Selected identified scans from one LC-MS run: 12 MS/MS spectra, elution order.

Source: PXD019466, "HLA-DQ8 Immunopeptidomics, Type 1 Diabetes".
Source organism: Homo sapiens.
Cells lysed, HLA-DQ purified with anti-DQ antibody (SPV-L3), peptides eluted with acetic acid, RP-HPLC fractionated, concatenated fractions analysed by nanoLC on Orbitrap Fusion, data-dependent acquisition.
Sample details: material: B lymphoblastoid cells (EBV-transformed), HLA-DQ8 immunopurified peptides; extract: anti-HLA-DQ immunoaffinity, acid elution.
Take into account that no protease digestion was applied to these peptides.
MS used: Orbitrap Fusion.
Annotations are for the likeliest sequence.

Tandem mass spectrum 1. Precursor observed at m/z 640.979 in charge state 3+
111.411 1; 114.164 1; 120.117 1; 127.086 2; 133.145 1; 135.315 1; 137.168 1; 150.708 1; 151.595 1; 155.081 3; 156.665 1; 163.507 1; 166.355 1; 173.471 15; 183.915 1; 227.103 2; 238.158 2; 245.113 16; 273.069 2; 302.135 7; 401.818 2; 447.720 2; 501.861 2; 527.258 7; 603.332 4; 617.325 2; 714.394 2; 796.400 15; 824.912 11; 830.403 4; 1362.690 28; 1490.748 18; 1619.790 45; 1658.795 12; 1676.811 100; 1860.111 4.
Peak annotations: 245.113 (y2), 302.135 (y3), 527.258 (b5), 617.325 (b11(2+)), 1362.690 (b12), 1490.748 (b13), 1619.790 (b14), 1676.811 (b15), 227.103 (y2-H2O), 1658.795 (b15-H2O), 830.403 (b15-NH3(2+)), 127.086 (internal-GP-CO), 155.081 (internal-GP)
Peptide: SPRGEPRAPWVEQEGPE
P(correct): 90%
Lower-ranked matches: none close
Elemental formula: C83H125N25O28 | Calculated monoisotopic mass: 1919.9126 Da

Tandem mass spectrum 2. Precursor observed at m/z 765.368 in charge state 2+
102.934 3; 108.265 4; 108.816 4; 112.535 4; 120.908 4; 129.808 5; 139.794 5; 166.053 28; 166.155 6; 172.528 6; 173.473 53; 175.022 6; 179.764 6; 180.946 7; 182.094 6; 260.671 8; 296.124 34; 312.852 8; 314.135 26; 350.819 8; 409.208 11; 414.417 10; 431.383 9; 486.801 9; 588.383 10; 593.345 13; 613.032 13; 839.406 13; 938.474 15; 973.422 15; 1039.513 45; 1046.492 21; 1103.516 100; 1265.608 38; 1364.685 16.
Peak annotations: 166.053 (y1), 1046.492 (y10), 1103.516 (y11), 314.135 (b3), 1265.608 (b13), 1364.685 (b14), 1039.513 (y11-CH4SO), 296.124 (b3-H2O), 409.208 (b4-H2O)
Peptide: DPTLGGPARAAEEVM[+15.9949]
P(correct): 90%
Lower-ranked matches: none close
Elemental formula: C63H104N18O24S | Calculated monoisotopic mass: 1528.7192 Da

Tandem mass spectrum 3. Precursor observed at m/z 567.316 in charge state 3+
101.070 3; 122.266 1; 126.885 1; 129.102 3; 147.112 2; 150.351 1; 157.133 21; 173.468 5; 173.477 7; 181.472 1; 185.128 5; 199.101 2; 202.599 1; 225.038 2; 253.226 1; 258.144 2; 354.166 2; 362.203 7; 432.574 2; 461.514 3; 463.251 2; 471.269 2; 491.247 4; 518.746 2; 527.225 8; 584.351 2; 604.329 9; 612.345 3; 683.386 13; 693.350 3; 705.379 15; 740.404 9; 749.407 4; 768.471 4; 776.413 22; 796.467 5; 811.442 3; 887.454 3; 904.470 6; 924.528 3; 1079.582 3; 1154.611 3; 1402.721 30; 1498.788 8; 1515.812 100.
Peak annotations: 147.112 (y1), 362.203 (y3), 491.247 (y4), 604.329 (y5), 705.379 (y6), 776.413 (y7), 904.470 (y8), 1402.721 (y12), 1515.812 (y13), 185.128 (b2), 683.386 (b6), 796.467 (b7), 924.528 (b8), 129.102 (y1-H2O), 258.144 (y2-NH3), 887.454 (y8-NH3), 693.350 (y12-NH3(2+)), 1498.788 (y13-NH3), 749.407 (y13-H2O(2+)), 1079.582 (b10-NH3), 157.133 (a2), 768.471 (a7), 101.070 (immonium Q)
Peptide: ALIDRNIQATLESQK
P(correct): 99%
Lower-ranked matches: none close
Elemental formula: C72H126N22O25 | Calculated monoisotopic mass: 1698.9264 Da

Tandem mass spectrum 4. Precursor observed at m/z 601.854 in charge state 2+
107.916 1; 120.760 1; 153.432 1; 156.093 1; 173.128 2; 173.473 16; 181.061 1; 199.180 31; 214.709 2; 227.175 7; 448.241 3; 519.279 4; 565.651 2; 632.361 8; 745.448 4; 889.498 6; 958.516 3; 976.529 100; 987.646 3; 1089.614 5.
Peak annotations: 448.241 (y4), 519.279 (y5), 632.361 (y6), 745.448 (y7), 889.498 (y9), 976.529 (y10), 1089.614 (y11), 227.175 (b2), 958.516 (y10-H2O), 199.180 (a2)
Peptide: IISGSLLAATEK
P(correct): 99%
Lower-ranked matches: none close
Elemental formula: C53H95N13O18 | Calculated monoisotopic mass: 1201.6918 Da

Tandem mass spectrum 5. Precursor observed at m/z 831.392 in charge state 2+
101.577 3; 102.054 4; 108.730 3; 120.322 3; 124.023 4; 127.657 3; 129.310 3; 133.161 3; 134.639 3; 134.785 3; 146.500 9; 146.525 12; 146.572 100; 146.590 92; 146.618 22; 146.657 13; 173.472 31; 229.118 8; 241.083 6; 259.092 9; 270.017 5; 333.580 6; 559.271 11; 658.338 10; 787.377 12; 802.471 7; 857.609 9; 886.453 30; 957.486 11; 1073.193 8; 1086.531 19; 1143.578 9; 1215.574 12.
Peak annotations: 559.271 (b5), 658.338 (b6), 787.377 (b7), 886.453 (b8), 957.486 (b9), 1086.531 (b10), 1215.574 (b11), 102.054 (immonium E)
Peptide: SEDKVVEVAEEEEVA
P(correct): 99%
Lower-ranked matches: none close
Elemental formula: C69H112N16O31 | Calculated monoisotopic mass: 1660.7679 Da

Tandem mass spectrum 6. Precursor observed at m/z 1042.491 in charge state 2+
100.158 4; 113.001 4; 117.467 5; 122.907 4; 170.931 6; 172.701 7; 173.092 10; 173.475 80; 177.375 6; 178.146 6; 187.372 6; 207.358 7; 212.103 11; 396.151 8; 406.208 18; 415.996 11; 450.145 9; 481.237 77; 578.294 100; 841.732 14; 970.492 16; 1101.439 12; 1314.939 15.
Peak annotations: 173.092 (y2), 481.237 (y5), 578.294 (y6), 396.151 (b3), 970.492 (b8), 212.103 (internal-PN), 406.208 (internal-PPPN)
Peptide: [+42.0106]-SHEKSFLVSGDNYPPPNPG
P(correct): 90%
Lower-ranked matches: none close
Elemental formula: C93H134N24O31 | Calculated monoisotopic mass: 2082.9647 Da

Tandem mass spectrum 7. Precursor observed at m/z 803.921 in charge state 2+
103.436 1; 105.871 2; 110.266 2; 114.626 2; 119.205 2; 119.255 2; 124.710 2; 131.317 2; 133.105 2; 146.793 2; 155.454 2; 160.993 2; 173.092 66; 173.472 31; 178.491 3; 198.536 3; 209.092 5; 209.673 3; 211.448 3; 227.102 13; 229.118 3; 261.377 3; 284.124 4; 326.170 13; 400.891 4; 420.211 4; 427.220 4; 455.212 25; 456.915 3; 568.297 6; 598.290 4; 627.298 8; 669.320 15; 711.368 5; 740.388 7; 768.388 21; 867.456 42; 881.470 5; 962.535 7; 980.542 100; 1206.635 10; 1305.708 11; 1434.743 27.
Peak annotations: 173.092 (y2), 627.298 (y6), 740.388 (y7), 669.320 (b7), 768.388 (b8), 867.456 (b9), 980.542 (b10), 1206.635 (b12), 1305.708 (b13), 1434.743 (b14), 284.124 (y3-H2O), 962.535 (b10-H2O), 209.092 (internal-PE-H2O), 227.102 (internal-PE), 229.118 (internal-EV), 326.170 (internal-PEV), 455.212 (internal-PEVE)
Peptide: GPKEGEAVVLPEVEPG
P(correct): 99%
Lower-ranked matches: none close
Elemental formula: C71H115N17O25 | Calculated monoisotopic mass: 1605.8250 Da

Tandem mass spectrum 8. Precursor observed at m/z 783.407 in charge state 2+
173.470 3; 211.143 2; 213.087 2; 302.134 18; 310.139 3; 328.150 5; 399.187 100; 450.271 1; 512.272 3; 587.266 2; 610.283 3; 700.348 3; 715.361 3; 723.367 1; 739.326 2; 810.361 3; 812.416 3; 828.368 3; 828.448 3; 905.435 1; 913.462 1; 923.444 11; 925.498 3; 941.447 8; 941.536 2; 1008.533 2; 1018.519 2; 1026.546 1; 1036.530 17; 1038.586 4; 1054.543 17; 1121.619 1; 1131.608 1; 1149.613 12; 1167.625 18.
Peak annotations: 302.134 (y3), 399.187 (y4), 512.272 (y5), 828.368 (b8), 941.447 (b9), 1054.543 (b10), 1167.625 (b11), 610.283 (b6-H2O), 739.326 (b7-H2O), 810.361 (b8-H2O), 923.444 (b9-H2O), 1036.530 (b10-H2O), 1149.613 (b11-H2O), 913.462 (a9), 1026.546 (a10), 211.143 (internal-IP), 213.087 (internal-PD), 310.139 (internal-PPD)
Peptide: EPKSGEEALIIPPDA
P(correct): 90%
Lower-ranked matches: none close
Elemental formula: C69H112N16O25 | Calculated monoisotopic mass: 1564.7985 Da

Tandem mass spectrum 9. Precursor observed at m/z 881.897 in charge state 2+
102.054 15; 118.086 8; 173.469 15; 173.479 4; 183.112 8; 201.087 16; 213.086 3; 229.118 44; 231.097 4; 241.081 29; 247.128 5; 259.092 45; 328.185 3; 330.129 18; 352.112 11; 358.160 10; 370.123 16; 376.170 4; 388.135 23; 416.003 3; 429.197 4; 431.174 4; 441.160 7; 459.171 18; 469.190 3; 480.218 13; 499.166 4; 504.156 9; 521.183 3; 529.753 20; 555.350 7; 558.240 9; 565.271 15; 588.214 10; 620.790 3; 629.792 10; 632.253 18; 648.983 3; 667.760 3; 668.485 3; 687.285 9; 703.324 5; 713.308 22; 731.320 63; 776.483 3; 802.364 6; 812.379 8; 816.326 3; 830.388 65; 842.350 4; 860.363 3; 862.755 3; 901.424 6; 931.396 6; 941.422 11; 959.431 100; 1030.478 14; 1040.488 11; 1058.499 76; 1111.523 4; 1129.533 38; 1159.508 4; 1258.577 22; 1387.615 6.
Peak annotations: 118.086 (y1), 247.128 (y2), 376.170 (y3), 504.156 (b5), 632.253 (b6), 731.320 (b7), 830.388 (b8), 959.431 (b9), 480.218 (b9(2+)), 1058.499 (b10), 529.753 (b10(2+)), 1129.533 (b11), 565.271 (b11(2+)), 1258.577 (b12), 629.792 (b12(2+)), 1387.615 (b13), 229.118 (y2-H2O), 358.160 (y3-H2O), 687.285 (y6-H2O), 713.308 (b7-H2O), 812.379 (b8-H2O), 941.422 (b9-H2O), 1040.488 (b10-H2O), 1111.523 (b11-H2O), 620.790 (b12-H2O(2+)), 703.324 (a7), 201.087 (internal-AE), 231.097 (internal-EE-CO), 241.081 (internal-EE-H2O), 259.092 (internal-EE), 328.185 (internal-VVE), 330.129 (internal-AEE), 370.123 (internal-EEE-H2O), 388.135 (internal-EEE), 429.197 (internal-EVAE), 459.171 (internal-AEEE), 102.054 (immonium E)
Peptide: DGSEDKVVEVAEEEEV
P(correct): 99%
Lower-ranked matches: none close
Elemental formula: C72H115N17O34 | Calculated monoisotopic mass: 1761.7792 Da

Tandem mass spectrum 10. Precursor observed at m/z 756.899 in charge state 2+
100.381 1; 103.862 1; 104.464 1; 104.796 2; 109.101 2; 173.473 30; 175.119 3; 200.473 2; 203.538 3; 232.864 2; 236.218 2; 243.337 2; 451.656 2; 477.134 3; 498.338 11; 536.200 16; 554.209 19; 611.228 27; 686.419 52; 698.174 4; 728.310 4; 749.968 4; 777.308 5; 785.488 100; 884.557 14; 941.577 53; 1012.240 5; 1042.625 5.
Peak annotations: 175.119 (y1), 498.338 (y4), 686.419 (y6), 785.488 (y7), 884.557 (y8), 941.577 (y9), 1042.625 (y10), 728.310 (b7), 554.209 (b5-H2O), 611.228 (b6-H2O)
Peptide: [-17.0265]-QEETTGVVSTPLIR
P(correct): 99%
Lower-ranked matches: none close
Elemental formula: C65H109N17O24 | Calculated monoisotopic mass: 1511.7831 Da

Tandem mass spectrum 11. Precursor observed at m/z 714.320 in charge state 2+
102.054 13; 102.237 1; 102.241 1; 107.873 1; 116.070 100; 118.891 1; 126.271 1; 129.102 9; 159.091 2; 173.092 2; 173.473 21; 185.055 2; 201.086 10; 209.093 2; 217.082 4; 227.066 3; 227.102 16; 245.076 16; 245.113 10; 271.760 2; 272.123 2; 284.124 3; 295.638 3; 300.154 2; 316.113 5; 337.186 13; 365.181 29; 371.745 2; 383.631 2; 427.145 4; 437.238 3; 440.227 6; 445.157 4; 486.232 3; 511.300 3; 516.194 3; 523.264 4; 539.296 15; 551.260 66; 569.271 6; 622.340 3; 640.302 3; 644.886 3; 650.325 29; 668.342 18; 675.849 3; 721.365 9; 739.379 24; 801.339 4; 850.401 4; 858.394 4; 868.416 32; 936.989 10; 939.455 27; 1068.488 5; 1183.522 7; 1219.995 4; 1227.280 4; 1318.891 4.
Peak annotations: 116.070 (y1), 245.113 (y2), 227.102 (b2), 284.124 (b3), 569.271 (b5), 668.342 (b6), 739.379 (b7), 868.416 (b8), 939.455 (b9), 1068.488 (b10), 1183.522 (b11), 209.093 (b2-H2O), 365.181 (b4-H2O), 551.260 (b5-H2O), 650.325 (b6-H2O), 721.365 (b7-H2O), 850.401 (b8-H2O), 102.054 (a1), 173.092 (internal-AE-CO), 201.086 (internal-AE), 217.082 (internal-ED-CO), 227.066 (internal-ED-H2O), 245.076 (internal-ED), 272.123 (internal-AEA), 300.154 (internal-VAE), 316.113 (internal-AED), 440.227 (internal-PGVW), 445.157 (internal-EAED), 486.232 (internal-WVAE), 539.296 (internal-PGVWV), 159.091 (immonium W)
Peptide: EPGVWVAEAEDEP
P(correct): 99%
Lower-ranked matches: none close
Elemental formula: C63H90N14O24 | Calculated monoisotopic mass: 1426.6252 Da

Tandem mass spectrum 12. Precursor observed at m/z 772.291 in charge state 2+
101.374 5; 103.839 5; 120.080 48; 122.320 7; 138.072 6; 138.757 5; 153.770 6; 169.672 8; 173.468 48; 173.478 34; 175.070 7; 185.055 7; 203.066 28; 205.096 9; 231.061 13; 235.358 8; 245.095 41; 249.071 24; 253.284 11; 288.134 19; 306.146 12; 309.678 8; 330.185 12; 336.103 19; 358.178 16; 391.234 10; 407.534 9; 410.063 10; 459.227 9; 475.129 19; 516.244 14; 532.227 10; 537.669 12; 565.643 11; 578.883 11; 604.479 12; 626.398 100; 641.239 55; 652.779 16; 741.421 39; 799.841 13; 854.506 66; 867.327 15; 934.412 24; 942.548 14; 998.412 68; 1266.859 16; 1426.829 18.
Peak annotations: 249.071 (y2), 336.103 (y3), 641.239 (y6), 998.412 (y9), 231.061 (b2), 475.129 (b4), 934.412 (y9-CH4SO), 203.066 (a2), 288.134 (internal-TGF-H2O), 306.146 (internal-TGF), 358.178 (internal-PM[+15.9949]I), 459.227 (internal-PM[+15.9949]IT), 516.244 (internal-PM[+15.9949]ITG), 120.080 (immonium F)
Peptide: DDEDAPM[+15.9949]ITGFSDD
P(correct): 90%
Lower-ranked matches: none close
Elemental formula: C62H90N14O30S | Calculated monoisotopic mass: 1542.5668 Da